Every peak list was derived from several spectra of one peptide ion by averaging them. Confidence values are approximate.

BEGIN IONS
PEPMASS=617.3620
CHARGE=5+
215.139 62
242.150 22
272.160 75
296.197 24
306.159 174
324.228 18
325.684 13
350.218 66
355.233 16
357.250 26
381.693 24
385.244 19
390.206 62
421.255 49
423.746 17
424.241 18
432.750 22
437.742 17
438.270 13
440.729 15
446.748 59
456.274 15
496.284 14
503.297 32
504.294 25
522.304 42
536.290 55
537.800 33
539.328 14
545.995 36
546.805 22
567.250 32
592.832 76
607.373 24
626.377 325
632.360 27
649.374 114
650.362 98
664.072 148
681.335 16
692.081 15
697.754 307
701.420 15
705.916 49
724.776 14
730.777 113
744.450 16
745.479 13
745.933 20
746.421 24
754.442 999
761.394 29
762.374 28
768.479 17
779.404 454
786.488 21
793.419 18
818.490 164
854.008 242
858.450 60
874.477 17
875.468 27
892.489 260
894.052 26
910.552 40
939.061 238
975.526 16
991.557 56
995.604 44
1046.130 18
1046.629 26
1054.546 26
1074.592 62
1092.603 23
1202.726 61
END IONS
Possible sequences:
#1 VLHATQ[Deamidated]ELVTLGLAKPILIGRPNVIEMR: confident
PTMs: deamidation on Q6
Molecular formula: C139H240N38O38S
Protein match: NADP-dependent malic enzyme (maeB, P76558)
Residues the ladder does not order: V1-H3, Q6-E7, G20-R21, N23-E26, M27-R28
Ions assigned:
754.442	y13^2
626.377	y17^3
697.754	y19^3
854.008	y15^2
939.061	y17^2
306.159	y2
818.490	y14^2
664.072	y18^3
649.374	y11^2
730.777	y20^3
592.832	y10^2
272.160	internal TLG
350.218	b3
215.139	internal TL
858.450	y7
536.290	y9^2
421.255	b4
705.916	y12^2
995.604	y18^2
522.304	b5
910.552	y16^2
545.995	y14^3
503.297	y13^3
761.394	y6
762.374	b7-H2O
875.468	b8-H2O
1054.546	y9-NH3
1046.629	y19^2 iso1
504.294	b5-H2O
381.693	b7-H2O^2
607.373	y16^3
242.150	internal GLA
745.933	y13-NH3^2
385.244	internal TLGL
1046.130	y19^2
324.228	internal PIL
768.479	y21^3
355.233	internal LGLA

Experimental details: Sample species: Escherichia coli. Acquired with HCD fragmentation.